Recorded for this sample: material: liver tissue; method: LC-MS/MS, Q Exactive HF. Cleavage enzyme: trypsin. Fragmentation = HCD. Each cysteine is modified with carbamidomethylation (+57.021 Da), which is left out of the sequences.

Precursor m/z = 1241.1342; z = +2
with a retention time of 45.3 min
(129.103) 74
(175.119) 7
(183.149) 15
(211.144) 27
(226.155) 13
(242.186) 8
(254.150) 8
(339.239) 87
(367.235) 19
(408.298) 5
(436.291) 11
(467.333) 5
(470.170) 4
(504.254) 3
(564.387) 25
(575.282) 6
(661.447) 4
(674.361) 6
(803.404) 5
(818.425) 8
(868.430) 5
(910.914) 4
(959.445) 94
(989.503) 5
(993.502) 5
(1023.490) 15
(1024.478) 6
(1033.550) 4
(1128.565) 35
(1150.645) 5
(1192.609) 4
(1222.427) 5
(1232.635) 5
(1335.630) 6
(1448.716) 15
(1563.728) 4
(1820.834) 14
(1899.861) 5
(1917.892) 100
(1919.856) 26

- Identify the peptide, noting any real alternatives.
  #1 PKPLKPPCDLSMQSVEVAGSGGAR | 99%

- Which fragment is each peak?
  175.119: y1
183.149: int(PL-CO)
211.144: int(PL)
226.155: b2
242.186: int(LK)
339.239: int(KPL)
408.298: a4
436.291: b4
467.333: int(KPLK)
470.170: int(PPCD)
504.254: y6
564.387: b5
575.282: y7
661.447: b6
674.361: y8
803.404: y9
910.914: y18²⁺
959.445: y19²⁺
989.503: y11
1023.490: y20²⁺
1033.550: b9
1128.565: y22²⁺
1192.609: y23²⁺
1232.635: parent-NH3²⁺
1335.630: y14
1448.716: y15
1563.728: y16
1820.834: y18
1899.861: y19-H2O
1917.892: y19

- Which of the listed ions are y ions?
  y1, y6, y7, y8, y9, y11, y14, y15, y16, y18, y19, y20, y22 and y23.

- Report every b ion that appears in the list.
  b2, b4, b5, b6 and b9.